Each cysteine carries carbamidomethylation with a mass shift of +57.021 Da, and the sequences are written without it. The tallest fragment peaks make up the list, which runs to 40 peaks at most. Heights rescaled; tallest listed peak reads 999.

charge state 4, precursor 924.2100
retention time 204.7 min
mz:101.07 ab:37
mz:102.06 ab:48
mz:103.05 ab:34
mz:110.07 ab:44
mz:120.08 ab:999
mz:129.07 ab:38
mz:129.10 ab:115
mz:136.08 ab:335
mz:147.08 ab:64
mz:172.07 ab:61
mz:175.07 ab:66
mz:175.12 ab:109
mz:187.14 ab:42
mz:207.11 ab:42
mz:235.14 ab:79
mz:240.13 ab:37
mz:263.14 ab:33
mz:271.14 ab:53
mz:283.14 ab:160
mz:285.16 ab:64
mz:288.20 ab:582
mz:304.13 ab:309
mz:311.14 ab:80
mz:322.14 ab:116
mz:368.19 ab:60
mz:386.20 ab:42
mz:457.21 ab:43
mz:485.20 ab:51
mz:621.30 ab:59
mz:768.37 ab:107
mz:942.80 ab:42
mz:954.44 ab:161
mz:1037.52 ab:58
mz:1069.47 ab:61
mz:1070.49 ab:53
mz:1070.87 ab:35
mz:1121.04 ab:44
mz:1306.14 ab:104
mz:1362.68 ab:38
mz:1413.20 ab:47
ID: SSFYVNGLTLGGQKCSVIRDSLLQDGEFSMDLR at M+1
Conf.: 0.85
Competing matches: SSFYVN[+0.9840]GLTLGGQKCSVIRDSLLQDGEFSMDLR (0.05)
Mods: only the fixed ones; Chemical formula: C159H254N44O53S2; Matched intensity: 87%; Source protein: Profilin-1 (PFN1, P07737); Protein positions: 57-89; Observed mass: 3692.811 Da (M+1 peak); Order not fixed by the main ion series: V5-L8, G11-K14, C15-Q24, G26-E27, S29-D31
Peak annotations (best match): 101.07 = Imm-Q, 102.06 = Imm-E, 120.08 = Imm-F, 136.08 = Imm-Y, 147.08 = a2, 172.07 = internal-NG, 175.07 = b2, 175.12 = y1, 235.14 = internal-YV-CO, 263.14 = internal-YV, 271.14 = internal-VNG, 283.14 = internal-FY-CO, 285.16 = internal-NGL, 288.20 = y2, 304.13 = b3-H2O, 311.14 = internal-FY, 322.14 = b3, 386.20 = y3-NH3, 457.21 = a4, 485.20 = b4, 621.30 = y5, 768.37 = y6, 954.44 = y8, 1069.47 = y9, 1121.04 = y19++, 1306.14 = y23++, 1362.68 = y24++, 1413.20 = y25++

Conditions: The sample originates from Homo sapiens. Sample details: material: peripheral blood mononuclear cells; treatment: inflammatory stimulation; extract: cytoplasmic protein fraction; method: Q Exactive, shotgun LC-MS/MS. The sample was digested using trypsin. The technique used to fragment the peptides was HCD.